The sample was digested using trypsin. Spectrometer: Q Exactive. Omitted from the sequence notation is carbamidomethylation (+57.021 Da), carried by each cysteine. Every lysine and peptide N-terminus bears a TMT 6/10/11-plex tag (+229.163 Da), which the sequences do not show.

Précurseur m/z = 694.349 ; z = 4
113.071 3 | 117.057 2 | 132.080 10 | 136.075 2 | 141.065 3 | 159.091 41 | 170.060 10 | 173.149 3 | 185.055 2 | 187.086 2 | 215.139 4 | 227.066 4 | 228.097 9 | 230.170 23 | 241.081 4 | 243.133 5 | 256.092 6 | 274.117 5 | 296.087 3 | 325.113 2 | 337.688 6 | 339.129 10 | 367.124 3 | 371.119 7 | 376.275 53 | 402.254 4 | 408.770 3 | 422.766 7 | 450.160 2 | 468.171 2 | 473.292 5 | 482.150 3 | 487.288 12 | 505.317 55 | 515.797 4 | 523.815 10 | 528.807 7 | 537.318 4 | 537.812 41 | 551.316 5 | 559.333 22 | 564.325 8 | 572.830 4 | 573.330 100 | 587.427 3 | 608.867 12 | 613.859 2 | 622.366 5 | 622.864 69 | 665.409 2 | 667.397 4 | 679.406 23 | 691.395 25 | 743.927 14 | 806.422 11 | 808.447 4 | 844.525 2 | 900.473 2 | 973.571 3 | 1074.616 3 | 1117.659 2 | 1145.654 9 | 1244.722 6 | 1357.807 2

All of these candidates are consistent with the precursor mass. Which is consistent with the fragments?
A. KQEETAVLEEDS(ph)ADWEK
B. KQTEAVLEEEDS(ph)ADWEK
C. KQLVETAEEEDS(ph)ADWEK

KQEETAVLEEDS(ph)ADWEK, option A. The number of matched b and y ions is 19 for A, 11 for B and 9 for C.

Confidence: 0.99
Explained peaks: imm(W) = 159.09, LE-28 internal = 215.14, tag ion = 230.17, LE internal = 243.13, y3-17^2+ = 337.69, y1 = 376.28, b3^2+ = 422.77, b4^2+ = 487.29, y2 = 505.32, b5-18^2+ = 528.81, b5^2+ = 537.81, b6-18^2+ = 564.33, b6^2+ = 573.33, b1 = 587.43, b7-18^2+ = 613.86, b7^2+ = 622.86, b8^2+ = 679.41, y3 = 691.40, b9^2+ = 743.93, y4 = 806.42, b10^2+ = 808.45, b3 = 844.53, b12-98^2+ = 900.47, b4 = 973.57, b5 = 1074.62, a6 = 1117.66, b6 = 1145.65, b7 = 1244.72, b8 = 1357.81